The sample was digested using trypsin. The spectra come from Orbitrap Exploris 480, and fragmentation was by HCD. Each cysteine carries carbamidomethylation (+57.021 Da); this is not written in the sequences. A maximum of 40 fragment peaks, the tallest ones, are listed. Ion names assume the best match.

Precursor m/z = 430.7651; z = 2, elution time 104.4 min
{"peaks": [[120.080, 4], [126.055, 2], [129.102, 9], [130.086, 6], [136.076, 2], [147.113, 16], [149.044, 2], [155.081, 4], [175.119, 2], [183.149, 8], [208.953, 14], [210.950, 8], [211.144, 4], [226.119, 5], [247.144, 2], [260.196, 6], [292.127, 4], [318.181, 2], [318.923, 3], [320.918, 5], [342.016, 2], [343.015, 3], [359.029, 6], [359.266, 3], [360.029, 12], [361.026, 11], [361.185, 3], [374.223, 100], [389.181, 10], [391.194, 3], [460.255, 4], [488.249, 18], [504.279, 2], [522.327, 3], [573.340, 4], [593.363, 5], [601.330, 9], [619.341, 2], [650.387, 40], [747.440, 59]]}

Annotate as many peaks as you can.
147.113 [y(1)], 260.196 [y(2)], 359.266 [y(3)], 522.327 [y(4)], 593.363 [y(5)], 650.387 [y(6)], 747.440 [y(7)], 374.223 [y(7)(2+)], 211.144 [b(2)], 601.330 [b(6)], 129.102 [y(1)-H2O], 130.086 [y(1)-NH3], 183.149 [a(2)], 573.340 [a(6)], 155.081 [internal PG], 226.119 [internal PGA], 292.127 [internal GAY], 389.181 [internal PGAY], 391.194 [internal GAYV], 488.249 [internal PGAYV], 136.076 [immonium Y]

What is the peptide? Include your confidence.
IPGAYVLK, probability 0.99

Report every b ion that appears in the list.
b2 and b6.

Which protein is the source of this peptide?
Putative pseudoazurin (azu, Q52825, Rhizobium leguminosarum), residues 93 to 100; number of other genes with the same peptide: 2.